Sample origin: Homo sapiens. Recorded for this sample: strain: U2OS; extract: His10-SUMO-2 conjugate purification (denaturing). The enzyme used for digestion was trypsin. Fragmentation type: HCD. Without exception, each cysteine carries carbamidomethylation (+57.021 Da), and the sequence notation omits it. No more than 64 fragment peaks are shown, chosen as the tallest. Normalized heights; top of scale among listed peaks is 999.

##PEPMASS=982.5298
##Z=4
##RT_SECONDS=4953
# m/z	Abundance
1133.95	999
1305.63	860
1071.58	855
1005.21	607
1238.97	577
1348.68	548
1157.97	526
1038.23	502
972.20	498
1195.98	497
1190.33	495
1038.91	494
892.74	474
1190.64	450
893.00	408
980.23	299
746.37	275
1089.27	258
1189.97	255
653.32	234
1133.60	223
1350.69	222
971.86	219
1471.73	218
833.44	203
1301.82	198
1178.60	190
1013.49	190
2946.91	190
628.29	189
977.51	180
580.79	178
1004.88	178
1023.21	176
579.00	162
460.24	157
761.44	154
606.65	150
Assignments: 1071.58: y29(3+) | 972.20: y26(3+)+i | 1133.60: y30(3+) | 971.86: y26(3+) | 1004.88: y27(3+)
Rank 1: VLEDAWTVVSLDNQRSAQFEHTVLITSRGAQILTK at M+1
Est. probability: 60%
Precursor neutral mass: 3926.090 Da (M+1 peak)